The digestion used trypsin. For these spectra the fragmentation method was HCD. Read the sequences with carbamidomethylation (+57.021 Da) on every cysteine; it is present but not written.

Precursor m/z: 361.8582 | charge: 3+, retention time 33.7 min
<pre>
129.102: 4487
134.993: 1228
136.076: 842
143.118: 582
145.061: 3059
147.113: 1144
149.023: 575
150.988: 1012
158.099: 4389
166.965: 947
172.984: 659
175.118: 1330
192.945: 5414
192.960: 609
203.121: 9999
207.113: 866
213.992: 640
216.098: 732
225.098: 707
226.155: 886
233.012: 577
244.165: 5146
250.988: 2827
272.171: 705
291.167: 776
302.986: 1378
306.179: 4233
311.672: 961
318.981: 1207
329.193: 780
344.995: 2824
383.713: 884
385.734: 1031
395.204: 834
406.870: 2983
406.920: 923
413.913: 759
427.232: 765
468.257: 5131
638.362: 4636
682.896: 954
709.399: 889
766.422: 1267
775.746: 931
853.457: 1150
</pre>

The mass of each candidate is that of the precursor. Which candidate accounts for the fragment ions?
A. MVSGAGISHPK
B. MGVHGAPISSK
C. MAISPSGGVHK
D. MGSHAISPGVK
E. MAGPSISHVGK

Final answer: A, MVSGAGISHPK. Number of matched b and y ions: 9 for A, 1 for B, 1 for C, 1 for D and 1 for E.

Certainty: 0.99
Peak labels:
m/z 147.113: y1+ +K
m/z 244.165: y2+ +P
m/z 468.257: y4+ +SH
m/z 638.362: y6+ +GI
m/z 709.399: y7+ +A
m/z 766.422: y8+ +G
m/z 383.713: y8++
m/z 853.457: y9+ +S
m/z 427.232: y9++
m/z 129.102: y1-H2O+
m/z 226.155: y2-H2O+
m/z 203.121: a2+
m/z 216.098: int. SGA
m/z 395.204: int. GISH